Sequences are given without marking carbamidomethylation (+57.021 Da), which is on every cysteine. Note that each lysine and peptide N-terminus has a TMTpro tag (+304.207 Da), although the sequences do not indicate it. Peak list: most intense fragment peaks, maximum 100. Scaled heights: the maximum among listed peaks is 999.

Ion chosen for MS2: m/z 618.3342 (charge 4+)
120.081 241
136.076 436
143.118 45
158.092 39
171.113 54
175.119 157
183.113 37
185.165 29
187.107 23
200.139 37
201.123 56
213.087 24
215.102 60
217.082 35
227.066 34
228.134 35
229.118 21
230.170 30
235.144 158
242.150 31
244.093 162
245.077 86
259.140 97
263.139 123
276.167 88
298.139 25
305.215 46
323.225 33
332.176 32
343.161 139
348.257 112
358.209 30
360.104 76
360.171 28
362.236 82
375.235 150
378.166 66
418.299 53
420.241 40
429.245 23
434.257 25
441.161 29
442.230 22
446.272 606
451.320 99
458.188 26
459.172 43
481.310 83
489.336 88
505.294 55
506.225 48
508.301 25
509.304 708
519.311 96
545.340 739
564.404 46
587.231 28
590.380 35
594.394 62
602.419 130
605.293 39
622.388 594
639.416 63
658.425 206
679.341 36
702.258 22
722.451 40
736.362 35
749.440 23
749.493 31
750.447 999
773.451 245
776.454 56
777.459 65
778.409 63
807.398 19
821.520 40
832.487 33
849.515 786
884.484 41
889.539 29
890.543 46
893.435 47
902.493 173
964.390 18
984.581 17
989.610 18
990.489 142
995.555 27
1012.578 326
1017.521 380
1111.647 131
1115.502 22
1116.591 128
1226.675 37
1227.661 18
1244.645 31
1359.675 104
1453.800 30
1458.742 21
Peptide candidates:
  GFIQVYVDQVDEDIVAVTR | confident, 99%
Elemental formula: C105[13C]7H177N25[15N]2O35 | Theoretical neutral mass: 2469.3076 Da | Bonds covered: 18 of 18 | Protein's organism: Rattus norvegicus
Peak identities:
120.08	imm(F)
136.08	imm(Y)
143.12	int(VA-CO)
158.09	y1-NH3
171.11	int(VA)
175.12	y1
183.11	int(VT-H2O)
187.11	int(VD-CO)
200.14	int(QV-CO)
201.12	int(VT)
215.10	int(VD)
217.08	int(DE-CO)
227.07	int(DE-H2O)
228.13	int(QV)
229.12	int(DI)
235.14	int(VY-CO)
242.15	int(IQ)
244.09	int(DQ)
245.08	int(DE)
259.14	y2-NH3
263.14	int(VY)
276.17	y2
305.22	tag ion
343.16	int(VDQ)
358.21	y3-NH3
360.10	int(DED)
362.24	b1
375.24	y3
378.17	int(YVD)
429.25	y4-NH3
442.23	int(VDQV)
446.27	y4
458.19	int(DQVD)
459.17	int(VDED)
481.31	a2
506.23	int(YVDQ)
509.30	b2
545.34	y5
594.39	a3
622.39	b3
658.43	y6
722.45	a4
750.45	b4
773.45	y7
821.52	a5
832.49	b5-NH3
849.52	b5
884.48	y8-H2O
902.49	y8
984.58	a6
995.56	b6-NH3
1012.58	b6
1017.52	y9
1111.65	b7
1116.59	y10
1226.68	b8
1244.65	y11
1359.68	y12
1453.80	b10
1458.74	y13

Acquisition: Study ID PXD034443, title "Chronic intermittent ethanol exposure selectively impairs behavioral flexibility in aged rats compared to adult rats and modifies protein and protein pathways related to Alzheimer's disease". The sample originates from Rattus norvegicus. For digestion, trypsin was used. Acquisition instrument: Q Exactive HF.